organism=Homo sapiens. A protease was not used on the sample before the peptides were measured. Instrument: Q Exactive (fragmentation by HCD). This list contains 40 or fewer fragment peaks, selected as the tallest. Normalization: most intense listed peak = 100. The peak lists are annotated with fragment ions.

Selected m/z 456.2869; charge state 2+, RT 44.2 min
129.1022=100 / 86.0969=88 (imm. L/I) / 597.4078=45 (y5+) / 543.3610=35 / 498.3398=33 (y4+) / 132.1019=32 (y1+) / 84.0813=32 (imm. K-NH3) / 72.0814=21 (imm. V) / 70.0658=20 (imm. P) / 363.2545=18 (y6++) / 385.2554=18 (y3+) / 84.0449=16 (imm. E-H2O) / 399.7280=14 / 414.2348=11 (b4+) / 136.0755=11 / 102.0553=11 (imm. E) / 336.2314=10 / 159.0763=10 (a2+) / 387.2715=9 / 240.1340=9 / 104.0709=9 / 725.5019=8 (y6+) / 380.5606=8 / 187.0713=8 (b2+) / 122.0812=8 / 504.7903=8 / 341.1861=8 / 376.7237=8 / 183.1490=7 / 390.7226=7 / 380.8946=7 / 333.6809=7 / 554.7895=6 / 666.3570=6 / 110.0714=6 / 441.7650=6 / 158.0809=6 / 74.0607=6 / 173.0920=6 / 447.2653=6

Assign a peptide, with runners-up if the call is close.
* GEKVIPRL (very strong)

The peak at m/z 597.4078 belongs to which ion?
You are looking at y5+ at m/z 597.4078, which corresponds to the last 5 residues (VIPRL), charge 1+.

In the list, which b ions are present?
b2 and b4.

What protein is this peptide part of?
Deoxynucleotidyltransferase terminal-interacting protein 1 (DNTTIP1, Q9H147), residues 132 to 139.